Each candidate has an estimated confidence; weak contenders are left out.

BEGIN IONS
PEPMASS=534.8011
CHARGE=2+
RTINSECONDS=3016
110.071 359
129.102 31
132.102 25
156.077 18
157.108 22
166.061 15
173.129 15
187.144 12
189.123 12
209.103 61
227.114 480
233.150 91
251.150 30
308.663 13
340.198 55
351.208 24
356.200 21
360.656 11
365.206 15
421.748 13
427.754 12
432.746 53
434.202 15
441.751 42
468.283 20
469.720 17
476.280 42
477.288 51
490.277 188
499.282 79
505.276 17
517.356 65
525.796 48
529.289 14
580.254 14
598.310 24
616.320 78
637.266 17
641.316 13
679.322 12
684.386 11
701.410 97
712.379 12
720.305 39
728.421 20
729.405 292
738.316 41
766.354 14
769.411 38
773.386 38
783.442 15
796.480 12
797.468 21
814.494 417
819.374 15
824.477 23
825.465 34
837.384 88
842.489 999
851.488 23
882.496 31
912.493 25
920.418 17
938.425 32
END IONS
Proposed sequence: RPFQSIIHA, about even, 50%; else RPFQSLIHA, about even, 50%
Peak identities under the best match:
ion	m/z
y2	227.11
y3	340.20
y8	912.49
b4	529.29
b5	616.32
b5++	308.66
b6	729.41
b6++	365.21
b7	842.49
b7++	421.75
b8++	490.28
y2-H2O	209.10
b5-H2O	598.31
b6-NH3	712.38
b6-H2O++	356.20
b7-H2O	824.48
b7-NH3	825.47
a6	701.41
a7	814.49
parent-H2O++	525.80
IH internal	251.15
immonium H	110.07

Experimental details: Sample origin: Homo sapiens. Sample conditions: extract: HLA-I bound peptides (immunoprecipitation). These peptides were analyzed without prior protease digestion. Acquired on Orbitrap Fusion Lumos with HCD.